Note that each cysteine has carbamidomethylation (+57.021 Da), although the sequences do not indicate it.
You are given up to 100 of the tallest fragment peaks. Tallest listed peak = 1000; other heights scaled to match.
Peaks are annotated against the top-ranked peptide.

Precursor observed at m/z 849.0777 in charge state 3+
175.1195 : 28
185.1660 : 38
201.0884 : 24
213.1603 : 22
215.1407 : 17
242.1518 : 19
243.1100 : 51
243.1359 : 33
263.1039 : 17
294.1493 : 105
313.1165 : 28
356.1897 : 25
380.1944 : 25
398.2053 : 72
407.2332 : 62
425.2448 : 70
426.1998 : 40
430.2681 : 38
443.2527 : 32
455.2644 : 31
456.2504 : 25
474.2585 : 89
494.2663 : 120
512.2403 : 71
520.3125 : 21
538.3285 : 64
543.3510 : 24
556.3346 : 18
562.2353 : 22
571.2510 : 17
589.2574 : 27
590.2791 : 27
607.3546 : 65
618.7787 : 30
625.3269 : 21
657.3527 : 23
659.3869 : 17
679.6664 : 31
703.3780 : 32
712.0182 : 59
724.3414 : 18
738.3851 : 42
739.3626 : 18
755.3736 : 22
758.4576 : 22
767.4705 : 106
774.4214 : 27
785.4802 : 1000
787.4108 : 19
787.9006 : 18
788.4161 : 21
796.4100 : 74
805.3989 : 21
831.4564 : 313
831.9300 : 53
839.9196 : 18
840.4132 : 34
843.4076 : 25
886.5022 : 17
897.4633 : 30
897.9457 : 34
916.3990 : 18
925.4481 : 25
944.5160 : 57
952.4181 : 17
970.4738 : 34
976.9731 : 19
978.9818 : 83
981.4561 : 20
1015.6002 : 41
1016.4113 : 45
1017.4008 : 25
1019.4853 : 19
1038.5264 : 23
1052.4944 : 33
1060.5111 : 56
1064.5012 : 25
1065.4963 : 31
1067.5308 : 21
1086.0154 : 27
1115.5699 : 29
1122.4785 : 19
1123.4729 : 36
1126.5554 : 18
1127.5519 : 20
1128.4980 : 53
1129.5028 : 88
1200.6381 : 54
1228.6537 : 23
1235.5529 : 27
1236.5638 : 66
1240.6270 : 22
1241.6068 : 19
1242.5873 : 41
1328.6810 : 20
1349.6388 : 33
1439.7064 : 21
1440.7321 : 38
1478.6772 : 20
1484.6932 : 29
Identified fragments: b4 at 313.1165, a5 at 398.2053, b5 at 426.1998, y4-H2O at 456.2504, y4 at 474.2585, b6-H2O at 571.2510, b6 at 589.2574, y13-NH3^2 at 739.3626, y14-H2O^2 at 787.4108, y14-NH3^2 at 787.9006, y14^2 at 796.4100, y15^2 at 831.9300, p-NH3^3 at 843.4076, y8 at 886.5022, y17-NH3^2 at 970.4738, y17^2 at 978.9818, y18^2 at 1060.5111, y10 at 1115.5699, y11 at 1228.6537
Best hit: N(-nh3)GGTLYYMAPEHLNDVNAKPTEK
Estimated confidence: outside chance, 35%
Other candidates: none

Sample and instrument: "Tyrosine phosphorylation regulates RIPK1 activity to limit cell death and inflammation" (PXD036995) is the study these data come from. Source organism: Homo sapiens. The study asks how tyrosine phosphorylation of RIPK1 regulates TNF-induced cell death and inflammation. For the proteomics part, Flag-tagged human RIPK1 was overexpressed in HEK293T cells and immunoprecipitated to identify associated proteins, including candidate kinases, by LC-MS/MS of excised gel bands. The protease used was trypsin. The spectra come from Orbitrap Fusion, and fragmentation was by HCD.